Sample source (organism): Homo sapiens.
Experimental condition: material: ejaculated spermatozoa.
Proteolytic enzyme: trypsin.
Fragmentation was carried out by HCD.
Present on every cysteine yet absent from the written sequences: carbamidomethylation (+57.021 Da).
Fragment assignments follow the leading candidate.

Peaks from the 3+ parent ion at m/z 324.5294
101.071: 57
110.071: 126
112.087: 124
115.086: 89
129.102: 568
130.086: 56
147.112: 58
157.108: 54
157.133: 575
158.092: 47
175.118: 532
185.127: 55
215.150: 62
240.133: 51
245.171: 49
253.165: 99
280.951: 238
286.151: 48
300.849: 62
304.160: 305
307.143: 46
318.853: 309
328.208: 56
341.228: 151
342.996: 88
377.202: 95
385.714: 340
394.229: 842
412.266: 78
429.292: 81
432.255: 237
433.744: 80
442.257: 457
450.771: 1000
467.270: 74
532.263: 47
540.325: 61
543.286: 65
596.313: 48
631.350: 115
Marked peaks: immonium Q 101.071, immonium R-NH3 112.087, y1-H2O 157.108, a2 157.133, y1-NH3 158.092, y1 175.118, b2 185.127, y2-H2O 286.151, y7^3+ 300.849, y2 304.160, p-NH3^3+ 318.853, b3 341.228, y6-NH3^2+ 385.714, y6^2+ 394.229, b4 412.266, y3 432.255, y7-NH3^2+ 442.257, y7^2+ 450.771, b5 540.325, y4-NH3 543.286, y5 631.350
Likeliest peptide: AIRAQKER
Confidence: 0.99
Molecular formula: C40H74N16O12; Calculated mass: 970.5672 Da; Precursor mass error: -0.9 ppm; Explained intensity: 73%; Backbone bonds with an ion: 7 of 7; Protein: Outer dense fiber protein 2 (ODF2, Q5BJF6); Residues: 405-412; Organism: Homo sapiens; Precursor neutral mass: 970.566 Da; Order not fixed by the main ion series: none